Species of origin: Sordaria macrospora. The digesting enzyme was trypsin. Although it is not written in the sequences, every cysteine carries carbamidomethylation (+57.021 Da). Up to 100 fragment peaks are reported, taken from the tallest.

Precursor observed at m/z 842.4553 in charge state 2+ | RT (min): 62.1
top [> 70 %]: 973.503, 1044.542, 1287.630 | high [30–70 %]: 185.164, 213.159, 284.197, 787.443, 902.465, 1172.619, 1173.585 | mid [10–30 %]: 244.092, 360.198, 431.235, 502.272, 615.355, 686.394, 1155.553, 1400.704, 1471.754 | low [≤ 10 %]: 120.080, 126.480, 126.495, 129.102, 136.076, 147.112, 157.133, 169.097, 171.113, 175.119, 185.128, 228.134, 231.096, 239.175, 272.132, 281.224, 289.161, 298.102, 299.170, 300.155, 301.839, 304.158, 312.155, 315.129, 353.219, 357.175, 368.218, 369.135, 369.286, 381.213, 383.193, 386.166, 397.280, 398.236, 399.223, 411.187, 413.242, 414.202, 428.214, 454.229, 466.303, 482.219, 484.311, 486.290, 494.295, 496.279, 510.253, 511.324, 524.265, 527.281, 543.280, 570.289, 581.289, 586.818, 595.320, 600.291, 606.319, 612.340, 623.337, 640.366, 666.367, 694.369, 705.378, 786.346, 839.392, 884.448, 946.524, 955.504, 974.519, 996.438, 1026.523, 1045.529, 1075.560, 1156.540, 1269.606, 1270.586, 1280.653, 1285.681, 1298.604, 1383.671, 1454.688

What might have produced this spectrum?
LVALNEAADTALAAANR
Confidence: firm, 99%

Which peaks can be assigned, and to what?
| m/z | ion |
|---|---|
| 175.12 | y1 |
| 289.16 | y2 |
| 360.20 | y3 |
| 431.24 | y4 |
| 502.27 | y5 |
| 615.36 | y6 |
| 686.39 | y7 |
| 787.44 | y8 |
| 902.47 | y9 |
| 973.50 | y10 |
| 1044.54 | y11 |
| 1173.59 | y12 |
| 1287.63 | y13 |
| 1400.70 | y14 |
| 1471.75 | y15 |
| 213.16 | b2 |
| 284.20 | b3 |
| 397.28 | b4 |
| 511.32 | b5 |
| 640.37 | b6 |
| 272.13 | y2-NH3 |
| 1026.52 | y11-H2O |
| 1269.61 | y13-H2O |
| 494.30 | b5-NH3 |
| 623.34 | b6-NH3 |
| 185.16 | a2 |
| 369.29 | a4 |
| 157.13 | internal AL-CO |
| 171.11 | internal VA |
| 185.13 | internal AL |
| 228.13 | internal LN |
| 244.09 | internal NE |
| 299.17 | internal ALN |
| 315.13 | internal NEA |
| 357.18 | internal LNE |
| 386.17 | internal NEAA |
| 398.24 | internal VALN |
| 428.21 | internal ALNE |
Another precursor seems to contribute: VLADLPEGAIVGTSSVR, 2+, precursor 842.47. Ions: b4 399.22, y6 606.32, y10 946.52, y12 1172.62